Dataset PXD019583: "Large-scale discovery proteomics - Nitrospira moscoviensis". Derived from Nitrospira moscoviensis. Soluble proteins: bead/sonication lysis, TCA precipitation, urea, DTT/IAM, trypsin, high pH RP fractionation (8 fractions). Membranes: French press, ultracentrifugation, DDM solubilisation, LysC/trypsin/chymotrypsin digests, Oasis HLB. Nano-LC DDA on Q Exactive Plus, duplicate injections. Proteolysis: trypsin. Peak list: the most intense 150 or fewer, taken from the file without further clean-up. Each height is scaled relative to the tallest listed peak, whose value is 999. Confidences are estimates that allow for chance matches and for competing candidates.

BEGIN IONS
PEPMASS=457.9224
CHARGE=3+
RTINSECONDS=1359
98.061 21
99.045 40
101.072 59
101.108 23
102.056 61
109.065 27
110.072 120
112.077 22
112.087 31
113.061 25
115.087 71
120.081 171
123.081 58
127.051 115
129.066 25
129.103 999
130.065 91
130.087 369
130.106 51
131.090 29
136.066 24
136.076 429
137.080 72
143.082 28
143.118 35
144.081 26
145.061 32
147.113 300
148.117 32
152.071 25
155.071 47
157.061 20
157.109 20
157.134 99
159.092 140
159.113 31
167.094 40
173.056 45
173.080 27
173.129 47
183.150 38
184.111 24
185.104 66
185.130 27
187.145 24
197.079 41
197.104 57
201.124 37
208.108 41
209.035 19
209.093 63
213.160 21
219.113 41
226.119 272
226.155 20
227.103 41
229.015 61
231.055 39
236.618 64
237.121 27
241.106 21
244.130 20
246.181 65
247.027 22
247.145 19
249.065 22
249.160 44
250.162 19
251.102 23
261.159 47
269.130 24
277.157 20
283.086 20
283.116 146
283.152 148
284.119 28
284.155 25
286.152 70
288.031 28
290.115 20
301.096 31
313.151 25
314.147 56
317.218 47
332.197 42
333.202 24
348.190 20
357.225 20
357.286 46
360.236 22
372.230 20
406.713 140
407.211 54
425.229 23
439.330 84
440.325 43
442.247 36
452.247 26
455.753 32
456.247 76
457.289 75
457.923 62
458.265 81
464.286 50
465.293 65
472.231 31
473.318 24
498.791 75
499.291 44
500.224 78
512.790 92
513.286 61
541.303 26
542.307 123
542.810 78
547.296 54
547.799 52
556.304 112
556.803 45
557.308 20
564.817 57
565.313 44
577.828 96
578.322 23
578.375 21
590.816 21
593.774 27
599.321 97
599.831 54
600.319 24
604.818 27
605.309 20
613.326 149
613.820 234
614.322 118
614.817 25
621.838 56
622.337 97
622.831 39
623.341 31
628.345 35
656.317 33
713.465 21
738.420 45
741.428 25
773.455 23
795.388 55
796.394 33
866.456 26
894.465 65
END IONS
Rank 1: [Formyl]-REWVGRVLSNK
Confidence: 0.65
Fragment ions: 101.108 immonium K, 102.056 immonium E, 112.087 immonium R-NH3, 129.103 y1-H2O, 130.087 y1-NH3, 130.106 y1-H2O M+1, 131.090 y1-NH3 M+1, 147.113 y1, 148.117 y1 M+1, 157.109 a1, 159.092 immonium W, 185.104 b1, 244.130 y2-NH3, 261.159 y2, 286.152 a2, 314.147 b2, 348.190 y3, 406.713 b6²⁺, 407.211 b6²⁺ M+1, 452.247 prec-NH3³⁺, 456.247 b7²⁺, 457.923 prec³⁺, 472.231 a3, 500.224 b3, 512.790 b8²⁺, 547.296 b9-H2O²⁺, 547.799 b9-H2O²⁺ M+1, 556.304 b9²⁺, 556.803 b9²⁺ M+1, 557.308 b9²⁺ M+2, 604.818 b10-NH3²⁺, 613.326 b10²⁺, 656.317 b5, 795.388 b6-NH3, 796.394 b6-NH3 M+1, 894.465 b7-NH3